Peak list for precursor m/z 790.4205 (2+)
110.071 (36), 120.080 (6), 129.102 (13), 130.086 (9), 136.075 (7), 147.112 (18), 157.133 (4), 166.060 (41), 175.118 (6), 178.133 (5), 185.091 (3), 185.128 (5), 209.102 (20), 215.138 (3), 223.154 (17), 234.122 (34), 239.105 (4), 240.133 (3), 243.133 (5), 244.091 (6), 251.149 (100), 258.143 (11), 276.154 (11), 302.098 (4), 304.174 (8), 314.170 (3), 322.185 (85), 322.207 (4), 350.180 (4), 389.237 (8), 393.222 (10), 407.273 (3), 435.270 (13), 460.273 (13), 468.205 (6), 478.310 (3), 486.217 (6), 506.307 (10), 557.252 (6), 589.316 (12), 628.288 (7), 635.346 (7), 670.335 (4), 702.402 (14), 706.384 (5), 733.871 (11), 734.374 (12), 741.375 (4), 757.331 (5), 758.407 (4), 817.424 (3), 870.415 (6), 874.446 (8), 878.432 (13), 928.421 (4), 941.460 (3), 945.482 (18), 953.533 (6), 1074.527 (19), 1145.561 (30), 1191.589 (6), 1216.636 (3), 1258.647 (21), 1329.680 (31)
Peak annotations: imm H 110.071 | y1-H2O 129.102 | y1-NH3 130.086 | y1 147.112 | int(AL-CO) 157.133 | int(AL) 185.128 | int(HA) 209.102 | int(IE-CO) 215.138 | a2 223.154 | int(IE) 243.133 | int(AGD) 244.091 | b2 251.149 | y2-H2O 258.143 | y2 276.154 | b3-H2O 304.174 | int(LAE) 314.170 | b3 322.185 | y3 389.237 | int(HALA) 393.222 | a4 407.273 | b4 435.270 | y4 460.273 | a5 478.310 | b5 506.307 | y5 589.316 | b6 635.346 | y6 702.402 | b7 706.384 | y14++ 733.871 | y14++ iso1 734.374 | y7 817.424 | y8 874.446 | b9 878.432 | y9 945.482 | y10 1074.527 | y11 1145.561 | b12 1191.589 | y12 1258.647 | y13 1329.680
Peptide: IHALAEAGDIEALEK [0.99]
Formula: C69H114N18O24 | Calculated monoisotopic mass: 1578.8253 Da | Error: +0.7 ppm | Cleavages seen: 14 of 14 | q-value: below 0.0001

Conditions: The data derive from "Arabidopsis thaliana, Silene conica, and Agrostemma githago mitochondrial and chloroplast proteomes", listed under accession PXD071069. Sample conditions: organism: Arabidopsis thaliana; strain: Col-0; material: purified chloroplasts from rosette leaves; time: about 9 weeks after sowing; medium: potting mix, short day (10 h light); extract: PreOmics iST lysis, S-trap tryptic digest. Proteolysis was carried out with trypsin. Fragmentation: HCD; instrument: Q Exactive HF.